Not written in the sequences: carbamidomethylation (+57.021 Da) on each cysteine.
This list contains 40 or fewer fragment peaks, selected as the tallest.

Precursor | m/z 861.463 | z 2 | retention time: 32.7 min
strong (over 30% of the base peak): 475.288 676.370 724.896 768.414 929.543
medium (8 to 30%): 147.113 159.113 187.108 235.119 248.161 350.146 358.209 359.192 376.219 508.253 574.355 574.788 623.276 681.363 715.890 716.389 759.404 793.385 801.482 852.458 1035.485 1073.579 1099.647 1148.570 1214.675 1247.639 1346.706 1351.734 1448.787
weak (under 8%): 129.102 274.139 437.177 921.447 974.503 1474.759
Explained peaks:
724.896,y14 2+
676.370,y13 2+
475.288,y4
768.414,y15 2+
929.543,y9
1214.675,y12
1099.647,y11
248.161,y2
1247.639,b13
376.219,y3
1346.706,b14
852.458,precursor-H2O 2+
1148.570,b12
235.119,internal PH
359.192,y3-NH3
358.209,y3-H2O
574.788,b12 2+
187.108,b2
623.276,b6
801.482,y7
1351.734,y13
716.389,y14-NH3 2+
793.385,b8
350.146,internal PHD
1035.485,b11
508.253,b5
715.890,y14-H2O 2+
159.113,a2
574.355,y5
1448.787,y14
759.404,y15-H2O 2+
147.113,y1
129.102,y1-H2O
274.139,b3
921.447,b10
1474.759,b15
437.177,internal SPHD
Suggested sequence: SVSPHDGLGANLVVQTK
Confidence in the match: 0.99
Modifications: none
Theoretical neutral mass: 1720.9108 Da
Bonds covered: 13 of 16
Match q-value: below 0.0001
Residues whose order the peaks leave open: S1-V2, G7-L8, G9-A10

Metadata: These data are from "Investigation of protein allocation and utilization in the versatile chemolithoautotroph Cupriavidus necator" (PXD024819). The sample was taken from Cupriavidus necator H16. Experimental condition: strain: H16 (DSM 428); genome: GCA_000009285.2; material: whole cells; setting: chemostat steady state; medium: minimal medium, ammonium limitation (fructose carbon source); dilution rate: 0.25 per hour. Proteolytic enzyme: trypsin. Mass spectrometer Q Exactive HF, fragmentation HCD.